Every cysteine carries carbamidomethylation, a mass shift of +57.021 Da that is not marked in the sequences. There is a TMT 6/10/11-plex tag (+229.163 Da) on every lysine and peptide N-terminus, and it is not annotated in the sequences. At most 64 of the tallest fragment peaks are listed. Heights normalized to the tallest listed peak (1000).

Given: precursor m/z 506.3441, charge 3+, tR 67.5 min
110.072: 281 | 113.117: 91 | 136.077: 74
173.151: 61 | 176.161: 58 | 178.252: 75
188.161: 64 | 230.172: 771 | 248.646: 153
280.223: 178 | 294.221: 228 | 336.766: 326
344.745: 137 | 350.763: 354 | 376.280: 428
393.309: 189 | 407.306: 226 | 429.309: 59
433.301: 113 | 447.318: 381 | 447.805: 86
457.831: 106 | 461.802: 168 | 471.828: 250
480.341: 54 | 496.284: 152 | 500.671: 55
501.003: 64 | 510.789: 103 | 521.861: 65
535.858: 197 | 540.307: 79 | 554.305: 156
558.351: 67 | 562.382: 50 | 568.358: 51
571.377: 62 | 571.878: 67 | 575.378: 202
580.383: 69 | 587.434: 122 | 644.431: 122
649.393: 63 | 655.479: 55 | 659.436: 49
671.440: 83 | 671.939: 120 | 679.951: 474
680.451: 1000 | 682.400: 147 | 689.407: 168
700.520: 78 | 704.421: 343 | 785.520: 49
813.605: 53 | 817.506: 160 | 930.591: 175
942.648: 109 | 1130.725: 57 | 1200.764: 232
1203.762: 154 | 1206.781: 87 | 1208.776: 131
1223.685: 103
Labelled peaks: tag ion (230.17) | b_1++ (294.22) | b_2++ (350.76) | y_1 (376.28) | b_3++ (407.31) | y_2-H2O (429.31) | y_2 (447.32) | b_4++ (471.83) | p-NH3+++ (500.67) | p-NH3+++ M+1 (501.00) | b_5++ (535.86) | y_3-NH3 (558.35) | b_6++ (571.38) | b_6++ M+1 (571.88) | y_3 (575.38) | b_1 (587.43) | b_2 (700.52) | y_4 (704.42) | b_3 (813.61) | y_5 (817.51) | y_6 (930.59) | b_4 (942.65)
Leading candidate: KLIEQAK, near certain, 99%
Formula: C61[13C]12H128N13[15N]3O17
Precursor error: +9.7 ppm
Explained intensity: 42%
Bond coverage: 6 of 6
Protein: Stage 0 sporulation protein A homolog (Dhaf_0995, B8FYG8)
Order not fixed by the main ion series: none

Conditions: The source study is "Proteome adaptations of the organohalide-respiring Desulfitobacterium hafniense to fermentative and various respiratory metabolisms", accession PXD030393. Derived from Desulfitobacterium hafniense DCB-2. Experimental condition: strain: DCB-2; material: cells; extract: OFF-Gel peptide fraction; fraction: 11. The digesting enzyme was trypsin. Instrument: Orbitrap Fusion Lumos; fragmentation: HCD.